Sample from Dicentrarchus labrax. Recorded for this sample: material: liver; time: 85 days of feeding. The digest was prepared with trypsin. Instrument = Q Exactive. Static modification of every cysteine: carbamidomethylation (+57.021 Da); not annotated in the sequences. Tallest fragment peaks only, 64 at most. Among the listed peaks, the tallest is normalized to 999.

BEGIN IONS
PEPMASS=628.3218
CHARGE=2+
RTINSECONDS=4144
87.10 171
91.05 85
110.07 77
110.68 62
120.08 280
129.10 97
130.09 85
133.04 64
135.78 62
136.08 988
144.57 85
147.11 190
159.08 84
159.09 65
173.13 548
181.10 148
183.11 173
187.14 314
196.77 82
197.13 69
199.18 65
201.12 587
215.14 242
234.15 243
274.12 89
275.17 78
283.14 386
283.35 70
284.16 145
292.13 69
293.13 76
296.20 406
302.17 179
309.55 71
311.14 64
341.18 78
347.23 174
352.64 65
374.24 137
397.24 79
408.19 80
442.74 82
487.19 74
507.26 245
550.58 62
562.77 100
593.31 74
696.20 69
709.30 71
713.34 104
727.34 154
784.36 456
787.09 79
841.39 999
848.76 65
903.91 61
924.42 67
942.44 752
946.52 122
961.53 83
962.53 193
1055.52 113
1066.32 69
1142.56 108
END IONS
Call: LSLTGGGYCLSK
Match confidence: very high
Runners-up: n/a
Theoretical neutral mass: 1254.6278 Da; Bond coverage: 10 of 11; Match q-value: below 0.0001; Precursor neutral mass: 1254.629 Da
What each peak is: 129.10 [y1-H2O]; 130.09 [y1-NH3]; 133.04 [imm(C(cam))]; 136.08 [imm(Y)]; 147.11 [y1]; 159.08 [int. TG]; 173.13 [a2]; 183.11 [b2-H2O]; 187.14 [int. LT-CO]; 197.13 [int. LT-H2O]; 201.12 [b2]; 215.14 [int. LT]; 234.15 [y2]; 274.12 [int. CL]; 284.16 [int. SLT-H2O]; 296.20 [b3-H2O]; 302.17 [int. SLT]; 347.23 [y3]; 397.24 [b4-H2O]; 507.26 [y4]; 562.77 [y11-H2O²⁺]; 727.34 [y6]; 784.36 [y7]; 841.39 [y8]; 924.42 [y9-H2O]; 942.44 [y9]; 1055.52 [y10]; 1142.56 [y11]